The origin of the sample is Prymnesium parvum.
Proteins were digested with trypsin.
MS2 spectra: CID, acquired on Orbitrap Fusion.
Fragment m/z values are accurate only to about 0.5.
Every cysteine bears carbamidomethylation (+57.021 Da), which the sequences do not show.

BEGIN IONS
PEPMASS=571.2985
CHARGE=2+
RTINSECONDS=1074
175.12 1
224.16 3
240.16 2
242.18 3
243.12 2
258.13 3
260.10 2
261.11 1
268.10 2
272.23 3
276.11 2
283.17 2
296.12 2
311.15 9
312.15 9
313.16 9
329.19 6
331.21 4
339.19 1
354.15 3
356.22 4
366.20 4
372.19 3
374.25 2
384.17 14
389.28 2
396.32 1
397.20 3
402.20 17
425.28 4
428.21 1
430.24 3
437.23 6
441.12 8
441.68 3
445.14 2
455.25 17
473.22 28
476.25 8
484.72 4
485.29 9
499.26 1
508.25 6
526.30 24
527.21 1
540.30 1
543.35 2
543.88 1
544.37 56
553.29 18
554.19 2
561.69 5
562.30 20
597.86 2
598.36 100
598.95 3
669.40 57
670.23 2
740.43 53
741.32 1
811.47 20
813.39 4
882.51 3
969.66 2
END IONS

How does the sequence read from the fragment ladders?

Precursor m/z 571.2985 at 2+ works out to 1140.582 Da neutral mass.

The y ladder begins at 19.018 (water plus a proton) and is read from the C-terminus:
y1 175.12: +156.10 = R
y2 272.23: +97.11 = P
y3 329.19: +56.96 = G
y4 430.24: +101.05 = T
y6 598.36: +168.12 = a gap (could be A + P, in either order)
y7 669.40: +71.04 = A
y8 740.43: +71.03 = A
y9 811.47: +71.04 = A
y10 882.51: +71.04 = A
y11 969.66: +87.15 = S
Beyond the last y ion, up to the whole peptide (MH+): 171.93 = a gap (could be A + T, or D + G, in either order)

b series, read from the N-terminus, beginning at a proton (1.007):
b(n) 331.21: +330.20 = residues not identified by this step
b(n) 402.20: +70.99 = A
b(n) 473.22: +71.02 = A
b(n) 544.37: +71.15 = A
b(n) 813.39: +269.02 = a gap (could be L/I + R, in either order)
Subtracting water and the last b ion from MH+: 310.19 = a gap (could be F + Y, or M(+15.99) + Y, in either order)

Putting the steps together: {171.93}SAAAA{168.12}TGPR. This is not a full sequence.

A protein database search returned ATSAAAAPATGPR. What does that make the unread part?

AT weighs 172.085, for the gap of 171.93.
PA weighs 168.090, for the gap of 168.12.
Calculated mass 1140.589 Da; observed 1140.582 Da.

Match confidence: confident
Fragment annotation: 175.12 [y1 +R]; 272.23 [y2 +P]; 329.19 [y3 +G]; 430.24 [y4 +T]; 598.36 [y6 +PA]; 669.40 [y7 +A]; 740.43 [y8 +A]; 811.47 [y9 +A]; 882.51 [y10 +A]; 969.66 [y11 +S]; 485.29 [y11++]; 331.21 [b4]; 402.20 [b5 +A]; 473.22 [b6 +A]; 544.37 [b7 +A]; 813.39 [b10 +PAT]; 311.15 [y3-H2O]; 312.15 [y3-NH3]; 242.18 [b3-H2O]; 384.17 [b5-H2O]; 455.25 [b6-H2O]; 526.30 [b7-H2O]; 562.30 [precursor-H2O++]; 527.21 [b7-H2O iso1]; 670.23 [y7 iso1]; 741.32 [y8 iso1]